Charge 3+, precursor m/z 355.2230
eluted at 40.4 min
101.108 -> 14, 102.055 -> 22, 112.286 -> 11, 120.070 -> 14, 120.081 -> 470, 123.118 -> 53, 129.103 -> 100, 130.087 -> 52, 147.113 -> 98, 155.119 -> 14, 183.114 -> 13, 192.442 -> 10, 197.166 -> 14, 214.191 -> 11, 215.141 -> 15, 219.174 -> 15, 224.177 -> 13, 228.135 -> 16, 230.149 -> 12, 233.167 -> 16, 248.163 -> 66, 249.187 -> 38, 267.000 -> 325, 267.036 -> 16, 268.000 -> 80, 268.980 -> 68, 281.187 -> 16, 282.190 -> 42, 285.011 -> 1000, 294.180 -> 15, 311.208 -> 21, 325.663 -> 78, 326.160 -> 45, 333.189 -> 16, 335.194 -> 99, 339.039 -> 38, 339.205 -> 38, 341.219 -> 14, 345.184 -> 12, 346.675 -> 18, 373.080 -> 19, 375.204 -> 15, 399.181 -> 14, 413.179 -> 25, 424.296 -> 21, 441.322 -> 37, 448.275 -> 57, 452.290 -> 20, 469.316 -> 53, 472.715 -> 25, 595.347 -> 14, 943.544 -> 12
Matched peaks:
120.081,Imm-F
129.103,y1-H2O
335.194,y3
147.113,y1
248.163,y2
448.275,y4
469.316,b4
130.087,y1-NH3
339.205,b3-NH3
441.322,a4
452.290,b4-NH3
375.204,NLF internal
101.108,a1
341.219,LNL internal
595.347,y5
224.177,b2-H2O
230.149,y2-H2O
214.191,a2
Putative peptide: KLNLFLSTK 99%
Error: +3.2 ppm
Share of listed intensity explained: 35%
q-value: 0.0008
Protein match: Isocitrate dehydrogenase [NADP], mitochondrial (IDP1, P21954)
Location: 221-229
Species: Saccharomyces cerevisiae
Measured neutral mass: 1062.647 Da
Stretches of unproven order: K1-L4

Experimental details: This one is from Saccharomyces cerevisiae. Conditions of this sample: material: mitochondria; genotype: fmp40 deletion; method: Orbitrap Exploris 480, DDA positive mode. Protease: trypsin. The technique used to fragment the peptides was HCD.